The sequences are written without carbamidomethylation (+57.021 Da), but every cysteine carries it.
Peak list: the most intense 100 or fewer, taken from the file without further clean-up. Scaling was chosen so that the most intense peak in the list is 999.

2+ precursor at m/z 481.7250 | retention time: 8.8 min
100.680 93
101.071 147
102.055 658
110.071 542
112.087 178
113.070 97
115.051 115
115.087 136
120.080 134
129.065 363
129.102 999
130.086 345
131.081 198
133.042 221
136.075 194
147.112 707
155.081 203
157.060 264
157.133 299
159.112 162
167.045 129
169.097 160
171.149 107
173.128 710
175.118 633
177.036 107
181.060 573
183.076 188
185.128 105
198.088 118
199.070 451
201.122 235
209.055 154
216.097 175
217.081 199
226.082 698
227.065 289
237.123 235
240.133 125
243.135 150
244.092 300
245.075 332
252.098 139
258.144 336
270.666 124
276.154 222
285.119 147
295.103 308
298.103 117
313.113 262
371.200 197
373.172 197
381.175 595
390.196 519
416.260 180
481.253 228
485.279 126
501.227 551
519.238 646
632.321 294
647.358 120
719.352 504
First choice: ENSLENEK (secure)
PTMs: none | Molecular formula: C38H63N11O18 | Precursor error: +0.2 ppm | Cleavages seen: 6 of 7 | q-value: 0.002 | Protein match: Glomulin (GLMN, Q92990) | Protein's organism: Homo sapiens | Precursor neutral mass: 961.435 Da
Peak identities:
a1	102.055
y1-H2O	129.102
y1-NH3	130.086
y1	147.112
a2	216.097
b2-H2O	226.082
b2-NH3	227.065
b2	244.092
y2-H2O	258.144
y2	276.154
b3-H2O	313.113
y3-NH3	373.172
y3	390.196
y4-H2O	501.227
y4	519.238
y5	632.321
y6	719.352

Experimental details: The sample was prepared from Homo sapiens. Sample details: strain: 293FT; material: cells; genotype: Flag-TMEM216 expression; treatment: Flag pull-down, bait TMEM216; extract: anti-Flag affinity eluate, SDS-PAGE gel band. Proteins were digested with trypsin. The measurements used Q Exactive as the mass spectrometer and HCD for fragmentation.